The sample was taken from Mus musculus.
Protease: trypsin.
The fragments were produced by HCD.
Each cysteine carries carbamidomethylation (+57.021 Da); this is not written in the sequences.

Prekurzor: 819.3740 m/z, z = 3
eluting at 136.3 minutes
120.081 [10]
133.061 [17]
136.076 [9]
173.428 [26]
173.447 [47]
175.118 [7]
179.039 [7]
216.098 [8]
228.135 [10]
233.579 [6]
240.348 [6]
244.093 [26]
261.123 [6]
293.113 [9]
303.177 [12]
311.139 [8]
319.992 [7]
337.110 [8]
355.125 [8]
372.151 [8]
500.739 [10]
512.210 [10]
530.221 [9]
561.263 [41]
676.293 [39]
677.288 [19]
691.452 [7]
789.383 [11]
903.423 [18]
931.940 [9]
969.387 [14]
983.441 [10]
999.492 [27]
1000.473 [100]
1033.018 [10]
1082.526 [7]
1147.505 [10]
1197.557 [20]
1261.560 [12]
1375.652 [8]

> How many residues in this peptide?
20 residues in total.

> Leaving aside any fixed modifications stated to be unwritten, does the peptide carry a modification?
Yes, modified as follows: oxidation on M12 and deamidation on N16.

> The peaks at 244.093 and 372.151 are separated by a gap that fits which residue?
Subtraction gives 128.058, which matches the residue mass of glutamine (Q) (128.059).

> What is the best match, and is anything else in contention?
DQQSAFYEILNM[Oxidation]PNLN[Deamidated]EEQR
P(correct): 99%

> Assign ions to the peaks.
175.118 = y1 +R, 303.177 = y2 +Q, 561.263 = y4 +EE, 676.293 = y5 +N[Deamidated], 789.383 = y6 +L, 903.423 = y7 +N, 1000.473 = y8 +P, 500.739 = y8++, 1147.505 = y9 +M[Oxidation], 1261.560 = y10 +N, 244.093 = b2 +DQ, 372.151 = b3 +Q, 530.221 = b5 +SA, 677.288 = b6 +F, 969.387 = b8 +YE, 983.441 = y8-NH3, 1197.557 = y10-CH4SO, 355.125 = b3-NH3, 512.210 = b5-H2O, 216.098 = a2, 228.135 = int. LN, 293.113 = int. YE, 311.139 = int. FY, 120.081 = imm. F, 136.076 = imm. Y

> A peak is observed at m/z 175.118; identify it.
m/z 175.118 is labelled y1, which refers to the last residue (R), charge 1+.

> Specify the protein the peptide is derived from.
Immunoglobulin G-binding protein A (spa, P38507, Staphylococcus aureus), residues 103 to 122.

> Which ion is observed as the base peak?
Ion y8 is the peak at m/z 1000.473: the last 8 residues (PNLNEEQR), charge 1+.